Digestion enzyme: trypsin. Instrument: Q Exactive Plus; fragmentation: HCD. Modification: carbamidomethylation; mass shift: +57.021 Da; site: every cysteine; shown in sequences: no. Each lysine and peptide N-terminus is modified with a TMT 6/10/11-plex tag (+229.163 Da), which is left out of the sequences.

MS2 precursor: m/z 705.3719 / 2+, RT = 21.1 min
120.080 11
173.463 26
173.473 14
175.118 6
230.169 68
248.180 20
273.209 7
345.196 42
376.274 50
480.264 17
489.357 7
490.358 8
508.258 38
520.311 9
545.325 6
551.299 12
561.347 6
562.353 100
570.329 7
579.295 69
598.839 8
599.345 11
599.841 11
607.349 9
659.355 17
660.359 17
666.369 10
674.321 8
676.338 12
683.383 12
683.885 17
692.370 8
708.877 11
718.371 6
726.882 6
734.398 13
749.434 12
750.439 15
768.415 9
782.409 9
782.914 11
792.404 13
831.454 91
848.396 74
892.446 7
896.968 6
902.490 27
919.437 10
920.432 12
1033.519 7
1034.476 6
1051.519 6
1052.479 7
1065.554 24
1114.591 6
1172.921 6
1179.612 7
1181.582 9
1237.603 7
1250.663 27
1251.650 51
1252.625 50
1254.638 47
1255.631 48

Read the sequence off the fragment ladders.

The precursor sits at m/z 705.3719 with charge 2+, so the neutral mass is 1408.729 Da.

y series, read from the C-terminus, starting from water plus a proton (19.018):
y1 376.274: +357.256 = K(+229.16)
y2 562.353: +186.079 = W
y4 734.398: +172.045 = a gap that could be D + G
y5 831.454: +97.056 = P
y6 902.490: +71.036 = A
y7 1065.554: +163.064 = Y
Whole peptide (MH+) minus the last y ion: 344.18 = D with the terminal +229.16

b series, N-terminal residue first, counted from a proton (1.007):
b1 345.196: +344.189 = D with the terminal +229.16
b2 508.258: +163.062 = Y
b3 579.295: +71.037 = A
b 848.396: +269.101 = a stretch of undetermined residues
b 1034.476: +186.080 = W
From the final b ion to the full peptide (MH+, water subtracted): 357.25 = K(+229.16)

Reading, N- to C-terminus: DYAP[172.045]WK (unresolved stretches are given as masses).

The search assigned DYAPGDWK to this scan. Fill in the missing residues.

172.045 Da is GD, whose residues add up to 172.048.
The whole peptide comes to 1408.739 Da, against 1408.729 measured.

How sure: 0.99
Identified fragments: y1 376.274 | y2 562.353 | y4 734.398 | y5 831.454 | y6 902.490 | y7 1065.554 | b1 345.196 | b2 508.258 | b3 579.295 | b6 848.396 | b7 1034.476 | y2-NH3 545.325 | y3-NH3 660.359 | a2 480.264 | a3 551.299 | tag ion 230.169